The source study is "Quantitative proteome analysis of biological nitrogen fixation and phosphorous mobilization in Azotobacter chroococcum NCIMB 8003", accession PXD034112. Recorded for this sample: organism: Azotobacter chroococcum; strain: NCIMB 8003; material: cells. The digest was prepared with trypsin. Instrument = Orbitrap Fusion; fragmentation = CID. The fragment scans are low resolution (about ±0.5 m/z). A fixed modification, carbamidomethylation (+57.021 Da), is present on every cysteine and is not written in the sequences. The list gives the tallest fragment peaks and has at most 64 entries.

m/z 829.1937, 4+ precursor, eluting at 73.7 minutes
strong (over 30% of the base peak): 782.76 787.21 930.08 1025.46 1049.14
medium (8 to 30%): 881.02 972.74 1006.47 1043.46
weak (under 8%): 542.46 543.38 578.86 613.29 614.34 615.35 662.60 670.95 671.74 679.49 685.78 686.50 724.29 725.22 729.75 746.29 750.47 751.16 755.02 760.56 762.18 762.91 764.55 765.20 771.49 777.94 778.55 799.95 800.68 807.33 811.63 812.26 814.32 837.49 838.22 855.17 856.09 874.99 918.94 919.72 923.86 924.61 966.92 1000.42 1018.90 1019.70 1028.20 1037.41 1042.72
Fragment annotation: 542.46 = y6; 855.17 = y17^2; 543.38 = y6 isotope
Ranked matches:
- AVAGTQFEILNDAFKGPTLIAFSNEHPGAAAR, probability 0.90
Mods: none
Molecular formula: C149H229N41O45
Mass error: +17.1 ppm
Bond coverage: 2 of 31